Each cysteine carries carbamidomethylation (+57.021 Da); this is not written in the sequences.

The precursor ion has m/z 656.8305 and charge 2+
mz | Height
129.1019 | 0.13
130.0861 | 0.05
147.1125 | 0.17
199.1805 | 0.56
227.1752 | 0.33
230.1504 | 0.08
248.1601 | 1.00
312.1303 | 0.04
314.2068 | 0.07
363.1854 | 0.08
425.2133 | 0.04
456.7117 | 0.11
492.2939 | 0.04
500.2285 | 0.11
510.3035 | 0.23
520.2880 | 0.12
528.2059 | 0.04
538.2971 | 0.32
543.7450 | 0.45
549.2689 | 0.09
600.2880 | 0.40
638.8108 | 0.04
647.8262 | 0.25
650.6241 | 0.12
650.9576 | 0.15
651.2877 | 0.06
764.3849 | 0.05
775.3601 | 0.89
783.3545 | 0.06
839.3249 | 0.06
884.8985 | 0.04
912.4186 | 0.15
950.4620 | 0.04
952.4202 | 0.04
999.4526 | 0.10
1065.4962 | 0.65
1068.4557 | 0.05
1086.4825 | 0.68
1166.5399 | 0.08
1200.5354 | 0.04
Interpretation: ILSSHPEWDTK, probability 0.99
Formula: C59H89N15O19
Theoretical neutral mass: 1311.6459 Da
Error: +0.4 ppm
Matched intensity: 91%
Source protein: Pre-mRNA-splicing factor spp42 (spp42, O14187)
Position in protein: 2227-2237
Protein's organism: Schizosaccharomyces pombe
Measured neutral mass: 1311.646 Da
Residues the ladder does not order: P6-E7
Ion assignments: 248.1601 [y2]; 775.3601 [y6]; 1086.4825 [y9]; 1065.4962 [b9]; 199.1805 [a2]; 543.7450 [y9²⁺]; 600.2880 [y10²⁺]; 227.1752 [b2]; 538.2971 [b5]; 647.8262 [precursor-H2O²⁺]; 510.3035 [a5]; 147.1125 [y1]; 912.4186 [y7]; 129.1019 [y1-H2O]; 520.2880 [b5-H2O]; 456.7117 [y7²⁺]; 500.2285 [y8²⁺]; 999.4526 [y8]; 549.2689 [y4]; 363.1854 [y3]; 230.1504 [y2-H2O]; 1166.5399 [b10]; 314.2068 [b3]; 130.0861 [y1-NH3]; 764.3849 [b7]; 425.2133 [internal LSSH]; 312.1303 [internal SSH]; 528.2059 [internal PEWD]; 950.4620 [b8]

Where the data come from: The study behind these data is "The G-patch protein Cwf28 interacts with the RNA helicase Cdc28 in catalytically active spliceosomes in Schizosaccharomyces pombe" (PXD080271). The material is from Schizosaccharomyces pombe. Digestion protease: trypsin. Setup: LTQ Orbitrap Elite, HCD.